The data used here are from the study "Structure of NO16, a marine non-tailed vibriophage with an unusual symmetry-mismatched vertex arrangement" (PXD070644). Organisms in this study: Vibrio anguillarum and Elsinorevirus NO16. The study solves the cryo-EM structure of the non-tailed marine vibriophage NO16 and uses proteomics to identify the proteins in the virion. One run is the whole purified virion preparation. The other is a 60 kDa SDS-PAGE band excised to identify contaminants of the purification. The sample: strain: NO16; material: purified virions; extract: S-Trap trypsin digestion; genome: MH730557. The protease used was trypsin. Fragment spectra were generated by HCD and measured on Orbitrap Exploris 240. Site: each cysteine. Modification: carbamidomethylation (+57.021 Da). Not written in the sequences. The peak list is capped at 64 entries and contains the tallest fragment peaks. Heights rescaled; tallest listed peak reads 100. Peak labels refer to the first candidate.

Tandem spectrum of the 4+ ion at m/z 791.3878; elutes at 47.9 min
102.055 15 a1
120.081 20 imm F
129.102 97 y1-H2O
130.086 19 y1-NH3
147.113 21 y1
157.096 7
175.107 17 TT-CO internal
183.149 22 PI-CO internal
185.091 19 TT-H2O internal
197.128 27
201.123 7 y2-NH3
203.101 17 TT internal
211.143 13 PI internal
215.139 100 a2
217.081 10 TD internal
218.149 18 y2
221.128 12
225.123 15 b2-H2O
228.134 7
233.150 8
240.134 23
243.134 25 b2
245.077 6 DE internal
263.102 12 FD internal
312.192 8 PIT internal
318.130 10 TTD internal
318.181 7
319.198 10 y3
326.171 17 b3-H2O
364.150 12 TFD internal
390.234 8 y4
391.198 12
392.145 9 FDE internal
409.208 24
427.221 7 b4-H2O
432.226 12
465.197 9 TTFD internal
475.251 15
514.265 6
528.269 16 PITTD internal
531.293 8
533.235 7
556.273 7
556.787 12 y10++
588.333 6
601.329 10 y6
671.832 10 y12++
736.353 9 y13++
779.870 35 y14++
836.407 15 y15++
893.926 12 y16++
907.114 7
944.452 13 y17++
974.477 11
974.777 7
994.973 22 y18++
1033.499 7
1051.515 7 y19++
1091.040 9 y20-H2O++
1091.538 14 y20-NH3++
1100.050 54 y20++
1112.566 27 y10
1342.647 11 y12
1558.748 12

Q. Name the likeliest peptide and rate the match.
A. {"ELTTFDEKPITTDISETEPEREPNATAK": "very strong, 99%"}

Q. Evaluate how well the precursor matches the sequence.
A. The error is -1.0 ppm relative to the theoretical m/z of 791.3886.